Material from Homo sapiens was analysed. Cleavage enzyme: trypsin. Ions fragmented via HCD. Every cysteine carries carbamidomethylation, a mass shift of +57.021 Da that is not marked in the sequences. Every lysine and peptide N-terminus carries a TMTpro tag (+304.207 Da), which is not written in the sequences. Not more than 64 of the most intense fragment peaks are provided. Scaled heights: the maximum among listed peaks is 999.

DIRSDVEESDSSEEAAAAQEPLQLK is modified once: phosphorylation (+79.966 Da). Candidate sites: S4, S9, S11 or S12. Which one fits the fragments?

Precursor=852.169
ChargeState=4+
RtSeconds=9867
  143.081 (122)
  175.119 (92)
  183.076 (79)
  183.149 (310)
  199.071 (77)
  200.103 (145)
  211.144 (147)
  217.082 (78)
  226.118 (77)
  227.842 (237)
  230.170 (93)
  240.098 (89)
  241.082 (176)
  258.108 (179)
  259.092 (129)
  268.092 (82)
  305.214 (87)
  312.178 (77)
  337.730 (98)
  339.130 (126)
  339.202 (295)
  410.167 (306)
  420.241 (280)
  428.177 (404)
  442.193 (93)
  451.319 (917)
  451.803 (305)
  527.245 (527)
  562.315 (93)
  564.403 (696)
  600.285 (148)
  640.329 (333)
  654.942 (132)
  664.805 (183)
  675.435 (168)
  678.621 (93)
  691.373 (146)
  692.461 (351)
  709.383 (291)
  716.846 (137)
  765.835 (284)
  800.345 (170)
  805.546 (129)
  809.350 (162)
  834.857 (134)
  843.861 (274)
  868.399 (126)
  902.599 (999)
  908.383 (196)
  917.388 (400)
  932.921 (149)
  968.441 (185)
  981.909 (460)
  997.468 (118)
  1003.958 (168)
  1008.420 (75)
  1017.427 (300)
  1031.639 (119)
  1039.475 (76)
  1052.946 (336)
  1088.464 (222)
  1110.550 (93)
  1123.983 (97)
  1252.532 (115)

The peptide is DIRS(+79.97)DVEESDSSEEAAAAQEPLQLK, with the modification on S4. Agreement with b_7 2+ at 600.285 and b_8 2+ at 664.805 is found for S4 but not for S9. When tested against b_7 2+ at 600.285, b_8 2+ at 664.805 and b_10 2+ at 765.835, the placement at S4 holds and the placement at S11 does not. The signal assigned to b_8 2+ at 664.805, b_10 2+ at 765.835 and b_11 2+ at 809.350 is compatible with S4 and not with S12.

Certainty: strong
Fragment matches: y_5 at 902.599, y_1 at 451.319, y_2 at 564.403, b_6-NH3 2+ at 527.245, b_14 2+ at 981.909, b_13 2+ at 917.388, y_3 at 692.461, b_16 2+ at 1052.946, internal-PL-CO at 183.149, y_5 2+ at 451.803, b_15 2+ at 1017.427, internal-PLQ at 339.202, b_10 2+ at 765.835, b_1 at 420.241, b_12-H2O 2+ at 843.861, b_17 2+ at 1088.464, b_13-H2O 2+ at 908.383, b_15-H3PO4 2+ at 968.441, b_8 2+ at 664.805, internal-QE at 258.108, internal-EE-H2O at 241.082, b_11-H2O 2+ at 800.345, y_3-NH3 at 675.435, b_16-H3PO4 2+ at 1003.958, b_11 2+ at 809.350, b_14-H3PO4 2+ at 932.921, b_7 2+ at 600.285, internal-PL at 211.144, internal-AQ at 200.103, b_10-H3PO4 2+ at 716.846, internal-EE at 259.092, y_4 at 805.546, b_13-H3PO4 2+ at 868.399, internal-AA at 143.081, y_6 at 1031.639, b_20 2+ at 1252.532, b_18 2+ at 1123.983, internal-QE-H2O at 240.098, whole tag at 305.214, internal-ES at 217.082, internal-ES-H2O at 199.071, b_17-H3PO4 2+ at 1039.475, b_15-H2O 2+ at 1008.420